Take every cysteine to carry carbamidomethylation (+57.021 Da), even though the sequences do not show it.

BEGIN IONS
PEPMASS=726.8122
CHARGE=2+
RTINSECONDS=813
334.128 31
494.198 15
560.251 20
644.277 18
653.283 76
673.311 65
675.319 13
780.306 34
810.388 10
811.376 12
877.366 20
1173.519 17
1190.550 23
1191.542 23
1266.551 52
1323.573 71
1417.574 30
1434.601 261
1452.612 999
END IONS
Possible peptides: {"EGPNGGMHPNKADE": 0.99}
Modified residues: none | Explained intensity: 81% | Backbone bonds with an ion: 8 of 13 | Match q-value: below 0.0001 | Protein: Peptidyl-prolyl cis-trans isomerase (CCNA_03751, A0A0H3CFU0) | Location: 65-78 | Neutral mass: 1451.610 Da | Stretches of unproven order: P3-M7, N10-K11
Annotation: 334.128: y3; 673.311: y6; 810.388: y7; 1266.551: y12; 1323.573: y13; 780.306: b8; 877.366: b9; 560.251: b11^2; 1190.550: b12; 653.283: b13^2; 494.198: b6-H2O; 1173.519: b12-NH3; 644.277: b13-H2O^2; 1452.612: parent

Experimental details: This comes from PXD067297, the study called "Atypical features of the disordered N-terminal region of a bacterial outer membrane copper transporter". This sample is of Caulobacter vibrioides NA1000 origin. Conditions of this sample: strain: NA1000; medium: PYE. Protein cleavage by trypsin. Spectra were acquired on timsTOF Pro.